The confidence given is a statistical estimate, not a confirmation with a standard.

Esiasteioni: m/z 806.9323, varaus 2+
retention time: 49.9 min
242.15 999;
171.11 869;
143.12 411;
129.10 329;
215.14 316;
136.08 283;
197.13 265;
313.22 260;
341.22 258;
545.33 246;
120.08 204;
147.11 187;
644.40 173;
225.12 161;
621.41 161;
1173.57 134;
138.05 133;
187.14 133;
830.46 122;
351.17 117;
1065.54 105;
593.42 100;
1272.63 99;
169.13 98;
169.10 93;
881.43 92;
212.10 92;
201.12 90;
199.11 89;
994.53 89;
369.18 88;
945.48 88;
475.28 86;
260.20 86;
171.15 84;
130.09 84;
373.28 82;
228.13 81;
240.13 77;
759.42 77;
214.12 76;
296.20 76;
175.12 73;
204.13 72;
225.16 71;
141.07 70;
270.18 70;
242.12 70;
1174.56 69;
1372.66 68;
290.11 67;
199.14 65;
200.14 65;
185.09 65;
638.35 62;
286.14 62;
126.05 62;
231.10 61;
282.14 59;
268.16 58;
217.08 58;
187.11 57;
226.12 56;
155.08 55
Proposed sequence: VAAVVNNDADVGDLLK - 99%
Calculated monoisotopic mass: 1611.8468 Da
Mass error: +2.0 ppm
Share of listed intensity explained: 53%
Bond coverage: 12 of 15
Observed mass: 1611.850 Da
Stretches of unproven order: V1-A2, G12-D13
Interpreted peaks: 129.10 -> y1-H2O | 130.09 -> y1-NH3 | 143.12 -> a2 | 147.11 -> y1 | 171.11 -> b2 | 171.15 -> int(VV-CO) | 199.14 -> int(VV) | 214.12 -> int(VN) | 242.15 -> b3 | 260.20 -> y2 | 270.18 -> int(AVV) | 286.14 -> int(ADV) | 313.22 -> a4 | 341.22 -> b4 | 373.28 -> y3 | 545.33 -> y5 | 644.40 -> y6 | 759.42 -> y7 | 830.46 -> y8 | 945.48 -> y9 | 1173.57 -> y11 | 1272.63 -> y12

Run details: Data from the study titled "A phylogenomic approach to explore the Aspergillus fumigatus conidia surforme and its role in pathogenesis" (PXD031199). The sample: material: conidial surface peptides (trypsin shaving); medium: potato dextrose agar. Proteins were subjected to digestion with trypsin. The instrument was Q Exactive HF.